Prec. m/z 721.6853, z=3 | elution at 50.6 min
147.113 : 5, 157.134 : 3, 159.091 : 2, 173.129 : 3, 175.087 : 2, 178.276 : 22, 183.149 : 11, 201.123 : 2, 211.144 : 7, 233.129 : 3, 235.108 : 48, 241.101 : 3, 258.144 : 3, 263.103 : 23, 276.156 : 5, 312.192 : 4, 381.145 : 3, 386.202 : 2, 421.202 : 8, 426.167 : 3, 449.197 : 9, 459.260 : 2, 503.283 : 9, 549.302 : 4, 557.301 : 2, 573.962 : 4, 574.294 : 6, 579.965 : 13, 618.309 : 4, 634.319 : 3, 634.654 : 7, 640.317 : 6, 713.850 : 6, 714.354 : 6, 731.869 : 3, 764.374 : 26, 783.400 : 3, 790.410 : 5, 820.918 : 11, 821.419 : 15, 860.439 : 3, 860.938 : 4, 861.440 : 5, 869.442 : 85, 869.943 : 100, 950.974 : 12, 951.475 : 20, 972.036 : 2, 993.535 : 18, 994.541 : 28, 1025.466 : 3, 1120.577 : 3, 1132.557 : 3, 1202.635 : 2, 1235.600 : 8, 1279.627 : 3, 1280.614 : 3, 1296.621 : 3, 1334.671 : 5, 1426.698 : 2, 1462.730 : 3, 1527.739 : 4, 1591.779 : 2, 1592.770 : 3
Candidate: DFYPLTFFTARGEDVQEK
How sure: 0.99
Modifications: none
Theoretical neutral mass: 2162.0320 Da
Measured neutral mass: 2162.034 Da
Residues the ladder does not order: D1-F2, F8-E13, V15-Q16
Peak identities:
147.113  y1
183.149  PL-CO internal
211.144  PL internal
235.108  a2
258.144  y2-H2O
263.103  b2
276.156  y2
312.192  PLT internal
386.202  y3-H2O
426.167  b3
459.260  PLTF internal
503.283  y4
579.965  y15+++
618.309  y5
634.319  y16+++
634.654  y16+++ M+1
640.317  y11++
713.850  y12++
714.354  y12++ M+1
764.374  y13++
820.918  y14++
821.419  y14++ M+1
860.439  y15-H2O++
860.938  y15-NH3++
861.440  y15-NH3++ M+1
869.442  y15++
869.943  y15++ M+1
950.974  y16++
951.475  y16++ M+1
1279.627  y11
1426.698  y12
1527.739  y13

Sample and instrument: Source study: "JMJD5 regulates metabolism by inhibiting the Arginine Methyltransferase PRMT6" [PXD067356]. The study covers Homo sapiens and Mus musculus. Recorded for this sample: genotype: JMJD5 wild type. The proteins were cleaved with trypsin. MS/MS on Orbitrap Fusion Lumos, fragmentation by HCD.